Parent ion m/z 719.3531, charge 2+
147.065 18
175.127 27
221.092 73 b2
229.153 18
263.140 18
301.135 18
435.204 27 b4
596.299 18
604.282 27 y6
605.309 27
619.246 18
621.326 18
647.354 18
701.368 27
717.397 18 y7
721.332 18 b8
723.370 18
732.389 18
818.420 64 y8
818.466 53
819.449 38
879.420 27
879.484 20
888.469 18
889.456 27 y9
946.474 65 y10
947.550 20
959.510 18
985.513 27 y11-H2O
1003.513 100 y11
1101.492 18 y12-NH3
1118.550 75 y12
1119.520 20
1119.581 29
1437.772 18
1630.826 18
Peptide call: YGVDGGATLVTGGDR (prob. 99%)
PTMs: none | Chemical formula: C60H96N18O23 | Theoretical neutral mass: 1436.6896 Da | Mass error: +1.4 ppm | Bond coverage: 8 of 14 | Neutral mass: 1436.692 Da

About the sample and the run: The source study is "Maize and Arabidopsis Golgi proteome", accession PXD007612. The study's record names Arabidopsis thaliana and Zea mays. Protease for the digest: trypsin. What were the spectra measured on? TripleTOF 5600.